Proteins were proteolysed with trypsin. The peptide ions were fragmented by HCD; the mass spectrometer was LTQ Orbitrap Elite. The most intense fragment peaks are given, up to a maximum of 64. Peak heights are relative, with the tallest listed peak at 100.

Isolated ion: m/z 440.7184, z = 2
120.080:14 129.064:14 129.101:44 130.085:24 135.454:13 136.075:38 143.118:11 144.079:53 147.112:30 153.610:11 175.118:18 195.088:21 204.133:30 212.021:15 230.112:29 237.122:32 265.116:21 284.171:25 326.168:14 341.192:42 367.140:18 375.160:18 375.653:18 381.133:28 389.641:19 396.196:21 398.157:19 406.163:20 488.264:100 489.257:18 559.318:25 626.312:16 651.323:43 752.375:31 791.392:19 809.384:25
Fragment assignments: 147.11 (y1 +K), 284.17 (y2 +H), 341.19 (y3 +G), 488.26 (y4 +F), 651.32 (y5 +Y), 326.17 (y5++), 752.38 (y6 +T), 809.38 (y7 +G), 129.06 (b2 +AG), 230.11 (b3 +T), 129.10 (y1-H2O), 130.09 (y1-NH3), 791.39 (y7-H2O), 396.20 (y7-H2O++), 375.16 (b4-H2O), 195.09 (int GH), 237.12 (int TY-CO), 265.12 (int TY), 120.08 (Imm-F), 136.08 (Imm-Y)
Ranked matches: {"AGTYFGHK": "99%"}
Modified residues: none
Molecular formula: C41H57N11O11
Calculated monoisotopic mass: 879.4239 Da
Error: -1.9 ppm
Specificity: one end was not made by the enzyme
Order not fixed by the main ion series: none